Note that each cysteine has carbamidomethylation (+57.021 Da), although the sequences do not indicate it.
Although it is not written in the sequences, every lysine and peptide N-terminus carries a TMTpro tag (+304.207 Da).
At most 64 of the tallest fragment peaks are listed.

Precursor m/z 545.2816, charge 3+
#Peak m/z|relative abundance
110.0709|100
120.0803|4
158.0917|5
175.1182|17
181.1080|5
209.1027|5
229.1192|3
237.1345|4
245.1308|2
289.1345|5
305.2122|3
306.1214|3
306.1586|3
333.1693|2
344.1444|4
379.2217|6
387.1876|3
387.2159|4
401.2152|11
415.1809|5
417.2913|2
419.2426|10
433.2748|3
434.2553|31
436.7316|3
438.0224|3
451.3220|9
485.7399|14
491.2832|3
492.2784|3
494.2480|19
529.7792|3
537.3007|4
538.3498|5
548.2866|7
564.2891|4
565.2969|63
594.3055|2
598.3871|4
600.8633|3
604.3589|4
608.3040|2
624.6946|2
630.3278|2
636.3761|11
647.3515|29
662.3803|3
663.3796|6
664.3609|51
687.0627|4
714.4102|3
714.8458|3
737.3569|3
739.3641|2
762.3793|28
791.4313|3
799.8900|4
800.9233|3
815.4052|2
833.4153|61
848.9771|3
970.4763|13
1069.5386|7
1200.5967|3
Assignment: EMVHADVELMR
Confidence: 99%
PTMs: only the fixed ones
Chemical formula: C63[13C]7H117N17[15N]2O21S2
Calculated monoisotopic mass: 1632.8288 Da
Error: -3.6 ppm
From protein: GDP-mannose 4,6 dehydratase (GMDS, O60547)
Residues: 357-367
Precursor neutral mass: 1632.823 Da
Peak labels: y1 (175.1182), y2 (306.1586), y3 (419.2426), y4 (548.2866), y5 (647.3515), y6 (762.3793), y7 (833.4153), y8 (970.4763), y8²⁺ (485.7399), y9 (1069.5386), y10 (1200.5967), b1 (434.2553), b2 (565.2969), b3 (664.3609), b4²⁺ (401.2152), b5²⁺ (436.7316), b6²⁺ (494.2480), b8²⁺ (608.3040), y1-NH3 (158.0917), y2-NH3 (289.1345), y5-NH3 (630.3278), y7-H2O (815.4052), a2 (537.3007), a3 (636.3761), internal-HA-CO (181.1080), internal-HA (209.1027), internal-VE (229.1192), internal-VH (237.1345), internal-LM (245.1308), internal-DVE (344.1444), internal-ADVE (415.1809), immonium H (110.0709), tag ion (305.2122)

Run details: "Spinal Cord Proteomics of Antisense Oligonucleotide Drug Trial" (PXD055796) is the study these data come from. Source species: Homo sapiens. Conditions of this sample: run type: fraction series; material: spinal cord tissue; extract: high-pH reversed-phase peptide fraction; fraction: 55. Protease: trypsin. How were the spectra acquired? On Orbitrap Astral, using HCD.